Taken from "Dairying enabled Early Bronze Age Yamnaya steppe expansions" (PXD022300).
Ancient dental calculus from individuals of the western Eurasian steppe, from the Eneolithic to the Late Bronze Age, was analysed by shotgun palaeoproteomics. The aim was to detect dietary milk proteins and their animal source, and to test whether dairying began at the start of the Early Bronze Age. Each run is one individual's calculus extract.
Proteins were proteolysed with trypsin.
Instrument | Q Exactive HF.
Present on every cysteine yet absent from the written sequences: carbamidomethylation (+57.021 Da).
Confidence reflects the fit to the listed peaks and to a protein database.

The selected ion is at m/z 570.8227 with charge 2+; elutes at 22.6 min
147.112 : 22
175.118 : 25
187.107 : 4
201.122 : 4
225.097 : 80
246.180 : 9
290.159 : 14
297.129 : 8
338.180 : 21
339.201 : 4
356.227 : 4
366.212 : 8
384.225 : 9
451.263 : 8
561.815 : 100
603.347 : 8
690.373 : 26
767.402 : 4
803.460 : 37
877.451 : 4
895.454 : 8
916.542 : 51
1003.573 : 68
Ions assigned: 561.82: precursor-18^2; 225.10: b2; 1003.57: y10; 916.54: y9; 803.46: y8; 690.37: y7; 147.11: y1; 338.18: b3; 246.18: y2; 895.45: b9; 603.35: y6; 451.26: b4; 201.12: int SI; 356.23: y3-18; 877.45: b9-18; 767.40: b8
Sequence: HSILSTGAQVK (secure, 99%)
Modifications: none; Molecular formula: C49H85N15O16; Precursor mass error: +0.9 ppm; Matched intensity: 87%; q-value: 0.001